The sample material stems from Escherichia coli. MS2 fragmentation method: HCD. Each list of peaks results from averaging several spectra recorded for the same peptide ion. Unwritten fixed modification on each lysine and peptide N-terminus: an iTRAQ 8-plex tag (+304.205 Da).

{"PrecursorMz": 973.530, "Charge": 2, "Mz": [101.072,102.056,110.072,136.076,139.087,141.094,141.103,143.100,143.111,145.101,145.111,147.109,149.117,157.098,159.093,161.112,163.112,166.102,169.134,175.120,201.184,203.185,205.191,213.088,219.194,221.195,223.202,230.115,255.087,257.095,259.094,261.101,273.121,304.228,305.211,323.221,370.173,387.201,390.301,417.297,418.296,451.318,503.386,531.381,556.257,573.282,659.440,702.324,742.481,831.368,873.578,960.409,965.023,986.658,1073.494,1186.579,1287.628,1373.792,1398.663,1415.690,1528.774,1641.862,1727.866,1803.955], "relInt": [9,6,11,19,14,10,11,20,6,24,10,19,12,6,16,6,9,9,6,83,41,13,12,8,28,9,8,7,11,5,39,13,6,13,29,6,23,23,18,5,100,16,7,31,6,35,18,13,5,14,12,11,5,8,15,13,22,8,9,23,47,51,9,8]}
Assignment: LLQTLIEEEWPDR
Confidence: 0.99
Modified residues: only the fixed ones
Theoretical neutral mass: 1945.0463 Da
Protein: ATP-dependent RNA helicase RhlB (rhlB, P0A8J8)
Order taken from the database: P11-D12
Assignments: 101.07 (imm(Q)); 102.06 (imm(E)); 159.09 (imm(W)); 175.12 (y(1)); 213.09 (internal PD); 230.12 (internal QT); 259.09 (internal EE); 273.12 (y(2)-17); 305.21 (tag ion); 370.17 (y(3)-17); 387.20 (y(3)); 390.30 (a(1)); 418.30 (b(1)); 503.39 (a(2)); 531.38 (b(2)); 556.26 (y(4)-17); 573.28 (y(4)); 659.44 (b(3)); 702.32 (y(5)); 742.48 (b(4)-18); 831.37 (y(6)); 873.58 (b(5)); 960.41 (y(7)); 965.02 (precursor-17(2+)); 986.66 (b(6)); 1073.49 (y(8)); 1186.58 (y(9)); 1287.63 (y(10)); 1373.79 (b(9)); 1398.66 (y(11)-17); 1415.69 (y(11)); 1528.77 (y(12))